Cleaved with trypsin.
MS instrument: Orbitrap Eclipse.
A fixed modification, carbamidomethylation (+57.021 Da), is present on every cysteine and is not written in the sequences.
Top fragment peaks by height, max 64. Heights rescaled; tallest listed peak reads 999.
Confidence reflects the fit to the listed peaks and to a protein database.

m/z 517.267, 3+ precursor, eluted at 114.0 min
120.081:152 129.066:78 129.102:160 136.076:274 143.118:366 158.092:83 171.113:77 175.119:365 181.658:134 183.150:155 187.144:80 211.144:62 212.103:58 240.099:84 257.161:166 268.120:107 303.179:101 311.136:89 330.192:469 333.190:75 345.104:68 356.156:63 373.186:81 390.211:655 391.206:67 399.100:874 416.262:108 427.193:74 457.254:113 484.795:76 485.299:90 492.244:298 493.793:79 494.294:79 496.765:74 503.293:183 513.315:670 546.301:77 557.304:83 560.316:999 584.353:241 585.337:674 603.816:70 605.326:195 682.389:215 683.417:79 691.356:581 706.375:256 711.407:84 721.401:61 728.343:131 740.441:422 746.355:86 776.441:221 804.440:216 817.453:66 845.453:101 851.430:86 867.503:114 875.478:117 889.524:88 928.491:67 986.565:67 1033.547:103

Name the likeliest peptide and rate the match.
1. GIMSGAGTALMGIGSAR 99%

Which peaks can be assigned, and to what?
143.118 (a2) | 158.092 (y1-NH3) | 171.113 (b2) | 175.119 (y1) | 333.190 (y3) | 373.186 (y4-NH3) | 390.211 (y4) | 503.293 (y5) | 560.316 (y6) | 691.356 (y7) | 728.343 (b9-H2O) | 746.355 (b9) | 804.440 (y8) | 875.478 (y9) | 1033.547 (y11)
Apparently also in the isolation window: LKNGLNAVGVAPIAGR/3 at m/z 517.31, with 303.179 (y3) | 416.262 (y4) | 513.315 (y5) | 584.353 (y6) | 683.417 (y7) | 740.441 (y8) | 867.503 (b9)